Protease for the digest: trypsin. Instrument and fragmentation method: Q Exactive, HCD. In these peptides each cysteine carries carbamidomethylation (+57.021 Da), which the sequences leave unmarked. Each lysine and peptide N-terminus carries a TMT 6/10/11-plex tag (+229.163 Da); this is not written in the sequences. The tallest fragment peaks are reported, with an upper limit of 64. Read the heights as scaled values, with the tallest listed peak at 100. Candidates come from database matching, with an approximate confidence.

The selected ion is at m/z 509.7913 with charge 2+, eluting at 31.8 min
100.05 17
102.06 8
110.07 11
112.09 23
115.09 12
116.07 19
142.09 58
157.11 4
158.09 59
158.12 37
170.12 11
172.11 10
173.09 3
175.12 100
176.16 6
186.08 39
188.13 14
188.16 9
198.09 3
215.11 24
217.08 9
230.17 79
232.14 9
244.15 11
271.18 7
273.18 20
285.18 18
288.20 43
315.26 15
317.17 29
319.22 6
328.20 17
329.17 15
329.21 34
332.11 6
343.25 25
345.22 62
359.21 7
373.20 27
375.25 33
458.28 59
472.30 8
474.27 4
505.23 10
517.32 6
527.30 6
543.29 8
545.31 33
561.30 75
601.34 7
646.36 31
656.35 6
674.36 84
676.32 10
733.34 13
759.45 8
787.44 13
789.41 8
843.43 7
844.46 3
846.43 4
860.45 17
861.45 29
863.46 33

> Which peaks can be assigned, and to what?
102.06	imm(E)
112.09	imm(R-17)
157.11	y1-18
158.09	y1-17
175.12	y1
215.11	y2-17
217.08	int(SE)
230.17	cleaved tag
232.14	y2
315.26	a1
328.20	y3-17
332.11	int(DSE)
343.25	b1
345.22	y3
458.28	b2
474.27	y4
517.32	a3
527.30	b3-18
543.29	y5-18
545.31	b3
561.30	y5
646.36	a4
656.35	b4-18
674.36	b4
676.32	y6
759.45	a5
787.44	b5
844.46	b6

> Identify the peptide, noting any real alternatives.
LDSELGR [99%]

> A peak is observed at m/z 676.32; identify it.
The m/z 676.32 peak is y6, meaning the last 6 residues (DSELGR), charge 1+.

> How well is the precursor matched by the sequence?
+2.2 ppm, based on a calculated m/z of 509.7902.